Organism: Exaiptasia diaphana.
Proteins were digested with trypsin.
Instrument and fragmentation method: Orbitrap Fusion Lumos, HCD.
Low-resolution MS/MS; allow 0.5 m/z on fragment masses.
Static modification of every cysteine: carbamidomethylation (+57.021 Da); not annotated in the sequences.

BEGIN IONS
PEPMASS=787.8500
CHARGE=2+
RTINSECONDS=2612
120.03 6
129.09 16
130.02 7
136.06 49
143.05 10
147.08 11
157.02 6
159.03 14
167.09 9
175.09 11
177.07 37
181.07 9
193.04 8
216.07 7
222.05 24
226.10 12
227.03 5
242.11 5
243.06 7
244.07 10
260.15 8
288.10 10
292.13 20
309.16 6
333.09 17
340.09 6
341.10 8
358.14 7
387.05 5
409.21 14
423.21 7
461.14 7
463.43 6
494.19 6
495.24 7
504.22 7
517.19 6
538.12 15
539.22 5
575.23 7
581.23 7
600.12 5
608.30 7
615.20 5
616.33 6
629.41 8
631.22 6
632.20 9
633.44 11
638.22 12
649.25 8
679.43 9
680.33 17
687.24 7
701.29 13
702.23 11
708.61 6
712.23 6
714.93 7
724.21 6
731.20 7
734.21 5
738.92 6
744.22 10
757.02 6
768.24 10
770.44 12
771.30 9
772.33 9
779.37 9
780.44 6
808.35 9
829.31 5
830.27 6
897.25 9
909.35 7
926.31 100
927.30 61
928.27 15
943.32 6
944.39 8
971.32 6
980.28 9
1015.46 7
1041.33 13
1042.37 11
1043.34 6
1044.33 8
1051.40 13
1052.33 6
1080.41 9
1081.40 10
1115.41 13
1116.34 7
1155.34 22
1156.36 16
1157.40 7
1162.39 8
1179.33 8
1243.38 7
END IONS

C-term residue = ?
R (arginine).

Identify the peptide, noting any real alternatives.
AGYQNDPQYESFR, secure, 99%

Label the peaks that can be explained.
m/z 120.03: imm F
m/z 129.09: b2
m/z 136.06: imm Y
m/z 157.02: y1-18
m/z 175.09: y1
m/z 292.13: b3
m/z 409.21: y3
m/z 517.19: b5-17
m/z 538.12: y4
m/z 539.22: y4+i
m/z 631.22: b6-18
m/z 632.20: b6-17
m/z 649.25: b6
m/z 701.29: y5
m/z 829.31: y6
m/z 909.35: y7-17
m/z 926.31: y7
m/z 927.30: y7+i
m/z 1041.33: y8
m/z 1042.37: y8+i
m/z 1155.34: y9
m/z 1156.36: y9+i

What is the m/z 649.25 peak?
Ion b6 is the peak at m/z 649.25: the first 6 residues (AGYQND), charge 1+.